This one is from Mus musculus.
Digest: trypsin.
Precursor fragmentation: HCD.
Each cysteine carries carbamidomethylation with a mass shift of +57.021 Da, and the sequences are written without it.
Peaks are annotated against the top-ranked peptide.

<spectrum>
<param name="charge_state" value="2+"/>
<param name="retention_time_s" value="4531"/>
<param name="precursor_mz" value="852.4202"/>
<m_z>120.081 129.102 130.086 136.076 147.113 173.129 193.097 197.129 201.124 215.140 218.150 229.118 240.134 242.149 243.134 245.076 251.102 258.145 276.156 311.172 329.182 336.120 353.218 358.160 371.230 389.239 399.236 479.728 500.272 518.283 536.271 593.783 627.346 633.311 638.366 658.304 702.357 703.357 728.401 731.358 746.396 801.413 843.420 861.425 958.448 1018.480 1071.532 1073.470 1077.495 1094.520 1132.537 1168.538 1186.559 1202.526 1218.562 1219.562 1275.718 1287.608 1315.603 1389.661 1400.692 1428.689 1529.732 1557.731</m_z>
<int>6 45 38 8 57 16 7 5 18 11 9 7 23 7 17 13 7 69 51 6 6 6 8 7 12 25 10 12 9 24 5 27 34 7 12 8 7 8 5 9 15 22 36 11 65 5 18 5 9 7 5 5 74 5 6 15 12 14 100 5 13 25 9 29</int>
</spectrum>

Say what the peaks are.
129.10 y_1-H2O, 130.09 y_1-NH3, 147.11 y_1, 201.12 int. LD-CO, 215.14 a_2, 229.12 int. LD, 243.13 b_2, 245.08 int. DE, 258.15 y_2-H2O, 276.16 y_2, 358.16 int. LDE, 371.23 y_3-H2O, 389.24 y_3, 399.24 b_3, 479.73 b_8^2, 500.27 y_4-H2O, 518.28 y_4, 536.27 b_9^2, 593.78 b_10^2, 627.35 b_5, 633.31 y_5, 658.30 b_11^2, 728.40 b_6, 731.36 y_12^2, 746.40 y_6, 843.42 b_7, 861.43 y_7, 958.45 b_8, 1071.53 b_9, 1077.50 y_9, 1186.56 b_10, 1287.61 y_11-H2O, 1315.60 b_11, 1400.69 a_12, 1428.69 b_12, 1529.73 a_13, 1557.73 b_13

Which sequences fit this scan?
  IERLDTDDLDEIEK - 0.99